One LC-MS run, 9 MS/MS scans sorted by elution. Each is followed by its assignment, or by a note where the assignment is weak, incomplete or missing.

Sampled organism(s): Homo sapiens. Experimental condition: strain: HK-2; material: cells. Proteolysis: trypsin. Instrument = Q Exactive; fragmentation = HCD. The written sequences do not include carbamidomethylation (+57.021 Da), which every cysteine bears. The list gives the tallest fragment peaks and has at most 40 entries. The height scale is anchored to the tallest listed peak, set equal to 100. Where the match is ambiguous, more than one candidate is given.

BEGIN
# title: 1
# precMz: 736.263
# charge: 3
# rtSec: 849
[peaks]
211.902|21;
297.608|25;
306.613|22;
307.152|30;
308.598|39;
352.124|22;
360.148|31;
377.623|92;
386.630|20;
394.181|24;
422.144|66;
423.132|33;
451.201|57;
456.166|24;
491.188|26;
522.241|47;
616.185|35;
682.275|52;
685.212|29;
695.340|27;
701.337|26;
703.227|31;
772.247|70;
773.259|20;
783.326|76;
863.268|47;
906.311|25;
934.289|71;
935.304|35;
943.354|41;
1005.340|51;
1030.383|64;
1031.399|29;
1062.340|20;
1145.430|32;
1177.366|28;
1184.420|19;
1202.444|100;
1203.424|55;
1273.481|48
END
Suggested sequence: M[+15.9949]D[-18.0106]PNCSCAAGDSCTCAGSCK - medium; else M[+15.9949]DPNCS[-18.0106]CAAGDSCTCAGSCK - very low
The doubt is over which residue is modified.
Measured neutral mass: 2205.767 Da
Annotated peaks (first sequence): 307.15 is y2, 394.18 is y3, 451.20 is y4, 522.24 is y5, 682.28 is y6, 783.33 is y7, 943.35 is y8, 1030.38 is y9, 1145.43 is y10, 1202.44 is y11, 1273.48 is y12, 456.17 is b4, 616.19 is b5, 703.23 is b6, 863.27 is b7, 934.29 is b8, 1005.34 is b9, 1062.34 is b10, 1177.37 is b11, 1184.42 is y11-18, 685.21 is b6-18

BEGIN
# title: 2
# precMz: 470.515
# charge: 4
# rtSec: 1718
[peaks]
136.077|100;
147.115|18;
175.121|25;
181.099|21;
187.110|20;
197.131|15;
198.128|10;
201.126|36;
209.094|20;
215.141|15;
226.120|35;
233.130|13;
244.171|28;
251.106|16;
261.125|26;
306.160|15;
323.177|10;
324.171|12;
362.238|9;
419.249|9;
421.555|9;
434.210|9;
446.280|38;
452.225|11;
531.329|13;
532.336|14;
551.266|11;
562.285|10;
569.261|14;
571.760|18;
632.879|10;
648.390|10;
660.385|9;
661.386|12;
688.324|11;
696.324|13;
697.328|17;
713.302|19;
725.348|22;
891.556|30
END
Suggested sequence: unassigned
Measured neutral mass: 1878.031 Da

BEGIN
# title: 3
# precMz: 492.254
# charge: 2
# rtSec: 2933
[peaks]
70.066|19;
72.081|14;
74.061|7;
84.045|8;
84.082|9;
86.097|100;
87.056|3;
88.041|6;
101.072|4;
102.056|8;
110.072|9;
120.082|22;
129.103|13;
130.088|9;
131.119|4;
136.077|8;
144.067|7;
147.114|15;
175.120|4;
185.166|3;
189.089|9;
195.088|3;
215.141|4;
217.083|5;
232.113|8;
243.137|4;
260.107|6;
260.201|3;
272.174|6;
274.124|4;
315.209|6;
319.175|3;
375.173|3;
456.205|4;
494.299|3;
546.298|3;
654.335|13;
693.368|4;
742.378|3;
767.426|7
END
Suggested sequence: DTICSFLK - high
Formula: C43H70N10O14S; Bonds covered: 5 of 7; Measured neutral mass: 982.493 Da
Annotated peaks: 147.11 is y1, 260.20 is y2, 494.30 is y4, 654.34 is y5, 767.43 is y6, 217.08 is b2, 129.10 is y1-18, 130.09 is y1-17, 88.04 is a1, 189.09 is a2, 215.14 is TI internal, 274.12 is IC internal, 375.17 is TIC internal, 74.06 is immonium T, 84.08 is immonium K-17, 86.10 is immonium L/I, 120.08 is immonium F

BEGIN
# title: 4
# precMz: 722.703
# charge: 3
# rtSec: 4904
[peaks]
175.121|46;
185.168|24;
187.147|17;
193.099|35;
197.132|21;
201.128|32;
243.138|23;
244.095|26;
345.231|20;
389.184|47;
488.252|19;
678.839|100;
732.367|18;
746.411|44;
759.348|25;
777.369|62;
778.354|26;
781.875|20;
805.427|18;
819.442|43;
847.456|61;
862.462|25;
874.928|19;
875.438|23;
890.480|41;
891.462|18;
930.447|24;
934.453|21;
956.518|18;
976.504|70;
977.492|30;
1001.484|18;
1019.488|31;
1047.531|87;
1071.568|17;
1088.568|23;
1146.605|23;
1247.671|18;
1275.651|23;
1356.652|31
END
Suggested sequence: QYSSDPVIEVAETCQLAVR with an M+1 precursor - fairly high
Formula: C92H149N25O33S; Bonds covered: 8 of 18; Measured neutral mass: 2165.087 Da (M+1 peak)
Annotated peaks: 175.12 is y1, 345.23 is y3, 746.41 is y6, 847.46 is y7, 976.50 is y8, 1047.53 is y9, 1146.61 is y10, 1275.65 is y11, 1019.49 is b9, 759.35 is b7-18, 1001.48 is b9-18

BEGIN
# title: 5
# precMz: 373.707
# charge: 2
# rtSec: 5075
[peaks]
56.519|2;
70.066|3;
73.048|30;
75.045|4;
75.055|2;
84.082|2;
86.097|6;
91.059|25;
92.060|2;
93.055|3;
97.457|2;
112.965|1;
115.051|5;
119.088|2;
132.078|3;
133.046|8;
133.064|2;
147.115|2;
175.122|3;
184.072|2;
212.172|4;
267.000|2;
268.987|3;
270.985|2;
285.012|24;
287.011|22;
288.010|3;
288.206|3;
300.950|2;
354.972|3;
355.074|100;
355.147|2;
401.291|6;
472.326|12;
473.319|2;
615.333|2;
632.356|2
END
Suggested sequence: GGCALLR - fairly high
Formula: C30H55N11O9S; Bonds covered: 5 of 6; Measured neutral mass: 745.399 Da
Annotated peaks: 175.12 is y1, 288.21 is y2, 401.29 is y3, 472.33 is y4, 632.36 is y5, 115.05 is b2, 615.33 is y5-17, 86.10 is immonium L/I

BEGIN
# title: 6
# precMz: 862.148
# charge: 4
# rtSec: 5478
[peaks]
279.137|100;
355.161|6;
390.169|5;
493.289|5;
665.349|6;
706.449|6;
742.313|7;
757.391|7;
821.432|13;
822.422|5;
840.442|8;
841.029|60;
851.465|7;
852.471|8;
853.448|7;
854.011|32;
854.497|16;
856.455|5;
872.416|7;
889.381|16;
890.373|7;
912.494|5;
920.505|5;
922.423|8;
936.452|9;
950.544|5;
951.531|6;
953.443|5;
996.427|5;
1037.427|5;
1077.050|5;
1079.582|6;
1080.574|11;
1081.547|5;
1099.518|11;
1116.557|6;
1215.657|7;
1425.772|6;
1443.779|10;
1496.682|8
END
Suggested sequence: no reliable match
Measured neutral mass: 3444.563 Da

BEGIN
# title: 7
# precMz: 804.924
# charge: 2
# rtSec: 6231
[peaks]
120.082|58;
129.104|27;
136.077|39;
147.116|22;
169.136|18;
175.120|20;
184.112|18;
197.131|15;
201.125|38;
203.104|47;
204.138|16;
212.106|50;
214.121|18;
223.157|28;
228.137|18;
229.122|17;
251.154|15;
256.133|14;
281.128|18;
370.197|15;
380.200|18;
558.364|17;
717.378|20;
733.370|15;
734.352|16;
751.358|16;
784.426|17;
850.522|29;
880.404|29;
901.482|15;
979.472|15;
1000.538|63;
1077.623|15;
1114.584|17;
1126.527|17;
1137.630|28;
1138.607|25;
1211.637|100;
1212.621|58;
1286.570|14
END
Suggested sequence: GGSPVPNPGIFFTYR - fairly high
Formula: C76H109N19O20; Bonds covered: 5 of 14; Measured neutral mass: 1607.833 Da
Annotated peaks: 175.12 is y1, 733.37 is y5, 1000.54 is y8, 1114.58 is y9, 1211.64 is y10, 281.13 is b4-18, 380.20 is b5-18, 120.08 is immonium F, 136.08 is immonium Y

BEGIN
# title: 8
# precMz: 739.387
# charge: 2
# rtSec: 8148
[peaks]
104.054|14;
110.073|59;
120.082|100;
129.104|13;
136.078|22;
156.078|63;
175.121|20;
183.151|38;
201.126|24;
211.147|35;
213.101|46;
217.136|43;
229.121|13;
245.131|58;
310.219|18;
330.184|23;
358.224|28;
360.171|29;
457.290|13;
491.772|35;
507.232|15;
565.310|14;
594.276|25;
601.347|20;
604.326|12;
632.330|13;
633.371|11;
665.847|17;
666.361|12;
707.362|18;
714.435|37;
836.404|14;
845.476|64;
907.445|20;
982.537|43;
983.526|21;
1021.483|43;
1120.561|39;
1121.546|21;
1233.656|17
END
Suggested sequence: FPIVNAELSFFGH - high
Formula: C72H100N16O18; Bonds covered: 12 of 12; Measured neutral mass: 1476.759 Da
Annotated peaks: 156.08 is y1, 213.10 is y2, 360.17 is y3, 507.23 is y4, 594.28 is y5, 707.36 is y6, 836.40 is y7, 907.45 is y8, 1021.48 is y9, 1120.56 is y10, 1233.66 is y11, 665.85 is y12^2, 245.13 is b2, 358.22 is b3, 457.29 is b4, 217.14 is a2, 183.15 is PI-28 internal, 201.13 is LS internal, 211.15 is PI internal, 310.22 is PIV internal, 110.07 is immonium H, 120.08 is immonium F

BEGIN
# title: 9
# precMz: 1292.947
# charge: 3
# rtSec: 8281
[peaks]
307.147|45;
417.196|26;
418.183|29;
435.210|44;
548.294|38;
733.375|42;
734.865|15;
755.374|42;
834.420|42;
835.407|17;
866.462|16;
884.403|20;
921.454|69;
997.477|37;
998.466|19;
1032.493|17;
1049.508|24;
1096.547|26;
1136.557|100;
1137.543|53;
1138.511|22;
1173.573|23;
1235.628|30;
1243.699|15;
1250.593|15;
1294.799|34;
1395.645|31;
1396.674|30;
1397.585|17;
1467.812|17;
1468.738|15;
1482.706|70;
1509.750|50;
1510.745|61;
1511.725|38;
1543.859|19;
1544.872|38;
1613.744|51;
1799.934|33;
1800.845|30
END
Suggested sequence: IYSYAGDNIVTAQAM[+15.9949]YEGLWMSCVSQSTGQIQCK with an M+1 precursor - medium; else IYSYAGDNIVTAQAMYEGLWM[+15.9949]SCVSQSTGQIQCK with an M+1 precursor - very low
The doubt is over which residue is modified.
Measured neutral mass: 3875.819 Da (M+1 peak)
Annotated peaks (first sequence): 307.15 is y2, 435.21 is y3, 548.29 is y4, 733.38 is y6, 834.42 is y7, 921.45 is y8, 1049.51 is y9, 1136.56 is y10, 1235.63 is y11, 1395.65 is y12, 1482.71 is y13, 1613.74 is y14, 884.40 is b8, 997.48 is b9, 1096.55 is b10, 1396.67 is b13, 417.20 is y3-18, 418.18 is y3-17, 1032.49 is y9-17, 1250.59 is b12-18